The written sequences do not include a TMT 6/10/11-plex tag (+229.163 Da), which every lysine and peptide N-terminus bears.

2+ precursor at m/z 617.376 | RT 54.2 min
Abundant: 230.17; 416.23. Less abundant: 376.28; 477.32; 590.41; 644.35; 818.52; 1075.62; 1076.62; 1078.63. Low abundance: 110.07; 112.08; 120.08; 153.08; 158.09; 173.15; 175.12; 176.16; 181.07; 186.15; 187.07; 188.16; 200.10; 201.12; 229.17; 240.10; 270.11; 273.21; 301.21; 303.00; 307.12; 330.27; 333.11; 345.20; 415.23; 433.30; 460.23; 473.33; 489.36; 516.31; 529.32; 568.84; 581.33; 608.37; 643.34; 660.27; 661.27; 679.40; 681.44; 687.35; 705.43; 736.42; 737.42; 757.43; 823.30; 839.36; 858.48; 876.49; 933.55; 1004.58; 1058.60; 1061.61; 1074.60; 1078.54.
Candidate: ADLESIK
Est. probability: 99%
Mods: only the fixed ones | Chemical formula: C49[13C]8H98N10[15N]2O17 | Calculated mass: 1232.7382 Da | Backbone bonds with an ion: 5 of 6 | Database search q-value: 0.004 | Protein: Myocilin (MYOC, F6QKR7) | Location: 69-75 | Measured neutral mass: 1232.737 Da | Residues whose order the peaks leave open: E4-S5
Matched peaks:
230.17  whole tag
416.23  b2
376.28  y1
818.52  y5
301.21  b1
273.21  a1
705.43  y4
933.55  y6
858.48  b6
608.37  precursor-H2O 2+
529.32  b3
489.36  y2

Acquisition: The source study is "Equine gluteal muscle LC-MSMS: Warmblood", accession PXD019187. The specimen is from Equus caballus. Conditions of this sample: strain: Warmblood; material: gluteus medius muscle; mixed groups: myofibrillar myopathy and control horses in one TMT10 set; extract: RIPA buffer protein extract, tryptic peptides. Enzyme: trypsin. Instrument: Q Exactive HF.